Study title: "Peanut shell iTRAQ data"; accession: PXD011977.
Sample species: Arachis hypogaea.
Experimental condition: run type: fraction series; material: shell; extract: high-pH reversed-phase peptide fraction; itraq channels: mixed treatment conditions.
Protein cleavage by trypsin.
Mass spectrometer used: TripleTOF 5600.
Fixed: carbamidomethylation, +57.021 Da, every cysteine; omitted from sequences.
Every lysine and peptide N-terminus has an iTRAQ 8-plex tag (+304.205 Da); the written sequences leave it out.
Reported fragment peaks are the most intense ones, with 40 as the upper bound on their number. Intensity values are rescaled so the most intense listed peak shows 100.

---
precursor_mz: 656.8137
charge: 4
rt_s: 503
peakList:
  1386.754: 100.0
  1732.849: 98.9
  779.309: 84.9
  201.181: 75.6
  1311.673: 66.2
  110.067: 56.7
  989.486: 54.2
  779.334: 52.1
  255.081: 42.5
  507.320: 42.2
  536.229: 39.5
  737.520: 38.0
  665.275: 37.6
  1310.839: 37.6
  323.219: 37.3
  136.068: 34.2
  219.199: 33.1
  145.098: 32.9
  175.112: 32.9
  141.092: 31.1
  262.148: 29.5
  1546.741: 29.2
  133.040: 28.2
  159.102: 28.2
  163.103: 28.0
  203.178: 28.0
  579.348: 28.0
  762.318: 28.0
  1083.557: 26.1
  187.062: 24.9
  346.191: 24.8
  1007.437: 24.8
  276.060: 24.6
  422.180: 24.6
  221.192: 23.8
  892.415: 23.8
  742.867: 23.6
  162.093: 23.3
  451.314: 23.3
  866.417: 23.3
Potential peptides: {"KFESGGGDCADLNENCSR": "near certain"}
Modifications: only the fixed ones
Elemental formula: C92[13C]14H170N32[15N]2O39S2
Precursor error: +1.5 ppm
Explained intensity: 37%
Bonds covered: 11 of 17
Precursor neutral mass: 2623.226 Da
Ion assignments: y2 (262.15); y3 (422.18); b3(2+) (507.32); y4 (536.23); b5(2+) (579.35); y5 (665.28); b1 (737.52); y6 (779.31); y7 (892.42); y8 (1007.44); b8 (1386.75); b11 (1732.85)